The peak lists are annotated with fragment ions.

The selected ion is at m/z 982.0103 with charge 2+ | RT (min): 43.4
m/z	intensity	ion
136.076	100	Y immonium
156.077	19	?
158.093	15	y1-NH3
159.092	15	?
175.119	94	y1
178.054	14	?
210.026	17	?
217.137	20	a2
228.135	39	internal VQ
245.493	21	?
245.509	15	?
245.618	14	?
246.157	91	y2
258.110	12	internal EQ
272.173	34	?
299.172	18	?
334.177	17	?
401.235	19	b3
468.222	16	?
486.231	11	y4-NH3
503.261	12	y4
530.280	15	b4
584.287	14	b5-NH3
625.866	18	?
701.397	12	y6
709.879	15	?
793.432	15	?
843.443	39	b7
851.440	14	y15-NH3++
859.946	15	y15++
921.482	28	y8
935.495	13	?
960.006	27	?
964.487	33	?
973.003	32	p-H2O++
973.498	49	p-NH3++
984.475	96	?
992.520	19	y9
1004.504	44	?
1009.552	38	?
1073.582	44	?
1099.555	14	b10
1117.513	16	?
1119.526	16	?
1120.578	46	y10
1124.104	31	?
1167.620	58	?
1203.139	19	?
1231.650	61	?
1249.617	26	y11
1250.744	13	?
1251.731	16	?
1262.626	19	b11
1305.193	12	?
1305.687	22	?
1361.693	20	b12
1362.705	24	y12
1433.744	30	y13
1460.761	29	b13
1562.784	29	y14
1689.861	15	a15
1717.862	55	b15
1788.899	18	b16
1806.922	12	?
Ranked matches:
* MIREALEQAGYVVQEAR, almost certain
Monoisotopic mass: 1961.9993 Da | Precursor error: +3.4 ppm | Source protein: Signal transduction response regulator, receiver domain (NITINOP_1102, A0A0S4KRW6) | Residues: 16-32 | Neutral mass: 1962.006 Da

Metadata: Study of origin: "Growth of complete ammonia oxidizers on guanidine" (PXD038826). The sample originates from Candidatus Nitrospira inopinata. Proteolysis was carried out with trypsin. Spectra were acquired by HCD fragmentation; the instrument was Q Exactive HF.